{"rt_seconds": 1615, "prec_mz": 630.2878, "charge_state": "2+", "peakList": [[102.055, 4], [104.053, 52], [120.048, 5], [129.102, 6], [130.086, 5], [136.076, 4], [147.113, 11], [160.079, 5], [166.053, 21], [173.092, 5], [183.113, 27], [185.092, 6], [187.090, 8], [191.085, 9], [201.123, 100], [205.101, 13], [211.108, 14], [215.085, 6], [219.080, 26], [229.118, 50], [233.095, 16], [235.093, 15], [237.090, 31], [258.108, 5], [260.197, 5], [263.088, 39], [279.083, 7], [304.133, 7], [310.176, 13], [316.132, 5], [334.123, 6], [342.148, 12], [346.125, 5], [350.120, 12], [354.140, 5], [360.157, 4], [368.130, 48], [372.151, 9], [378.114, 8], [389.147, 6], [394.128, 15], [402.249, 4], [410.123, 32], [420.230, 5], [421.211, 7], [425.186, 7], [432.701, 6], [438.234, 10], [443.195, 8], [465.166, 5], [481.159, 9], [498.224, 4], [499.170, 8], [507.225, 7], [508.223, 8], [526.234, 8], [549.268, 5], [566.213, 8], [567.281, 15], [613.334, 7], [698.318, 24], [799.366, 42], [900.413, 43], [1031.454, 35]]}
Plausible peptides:
1. EVMTTMEQYK (confidence 0.99)
PTMs: none
Chemical formula: C53H86N12O19S2
Error: +2.9 ppm
Order taken from the database: E1-V2
Explained peaks:
147.113,y1+
310.176,y2+
438.234,y3+
567.281,y4+
698.318,y5+
799.366,y6+
900.413,y7+
1031.454,y8+
229.118,b2+
360.157,b3+
129.102,y1-H2O+
130.086,y1-NH3+
421.211,y3-NH3+
549.268,y4-H2O+
507.225,y8-H2O++
211.108,b2-H2O+
342.148,b3-H2O+
443.195,b4-H2O+
102.055,a1+
201.123,a2+
205.101,internal MT-CO
215.085,internal MT-H2O
233.095,internal MT
258.108,internal EQ
389.147,internal MEQ
104.053,Imm-M
136.076,Imm-Y

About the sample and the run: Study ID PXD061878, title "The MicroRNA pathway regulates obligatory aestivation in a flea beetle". Species: Psylliodes chrysocephalus. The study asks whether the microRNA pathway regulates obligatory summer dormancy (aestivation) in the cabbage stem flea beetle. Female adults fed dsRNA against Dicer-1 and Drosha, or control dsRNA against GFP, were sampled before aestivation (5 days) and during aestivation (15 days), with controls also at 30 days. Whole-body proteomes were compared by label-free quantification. Sample details: material: whole body, adult females (pool of 4). Cleavage enzyme: trypsin. Instrument: Q Exactive; fragmentation: HCD.